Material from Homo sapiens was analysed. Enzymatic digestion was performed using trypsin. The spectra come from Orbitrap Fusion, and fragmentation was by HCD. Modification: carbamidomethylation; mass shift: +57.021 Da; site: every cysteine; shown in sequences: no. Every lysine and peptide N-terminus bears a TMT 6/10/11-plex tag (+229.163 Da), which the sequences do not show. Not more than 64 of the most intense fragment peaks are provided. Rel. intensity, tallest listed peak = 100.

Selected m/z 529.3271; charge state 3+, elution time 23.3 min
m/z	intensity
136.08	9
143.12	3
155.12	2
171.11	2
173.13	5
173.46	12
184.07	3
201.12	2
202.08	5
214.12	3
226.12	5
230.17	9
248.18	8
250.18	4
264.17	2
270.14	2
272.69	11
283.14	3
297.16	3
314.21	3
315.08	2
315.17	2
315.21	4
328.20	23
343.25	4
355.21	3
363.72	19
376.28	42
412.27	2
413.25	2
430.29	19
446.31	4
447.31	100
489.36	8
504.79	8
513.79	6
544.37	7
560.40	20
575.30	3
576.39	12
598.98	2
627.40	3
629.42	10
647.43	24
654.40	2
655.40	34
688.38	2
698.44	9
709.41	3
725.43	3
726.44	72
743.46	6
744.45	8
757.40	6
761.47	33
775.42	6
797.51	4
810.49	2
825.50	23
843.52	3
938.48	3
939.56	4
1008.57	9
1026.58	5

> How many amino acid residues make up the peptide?
The peptide is 11 residues long.

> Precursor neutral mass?
Evaluating 3 × (m/z − 1.00728) gives 1584.959 Da.

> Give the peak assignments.
143.12: internal AV-CO
171.11: internal AV
173.13: internal SI-CO
184.07: internal NS-H2O
201.12: internal SI
202.08: internal NS
214.12: internal VN
226.12: internal PQ
230.17: tag ion
297.16: internal PQA
315.17: internal NSI
315.21: y4-H2O(2+)
343.25: b1
376.28: y1
412.27: b2-H2O
430.29: b2
447.31: y2
560.40: y3
627.40: a4
629.42: y4-H2O
647.43: y4
655.40: b4
698.44: a5
709.41: b5-NH3
726.44: b5
743.46: y5-H2O
744.45: y5-NH3
761.47: y5
797.51: a6
825.50: b6
1008.57: b8-H2O
1026.58: b8

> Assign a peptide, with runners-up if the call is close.
LSPQAVNSIAK (confident)

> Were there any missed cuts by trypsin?
Missed cleavages: none.

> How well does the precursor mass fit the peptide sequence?
The computed m/z is 529.3274; the error is therefore -0.6 ppm.

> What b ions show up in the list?
b1, b2, b4, b5, b6 and b8.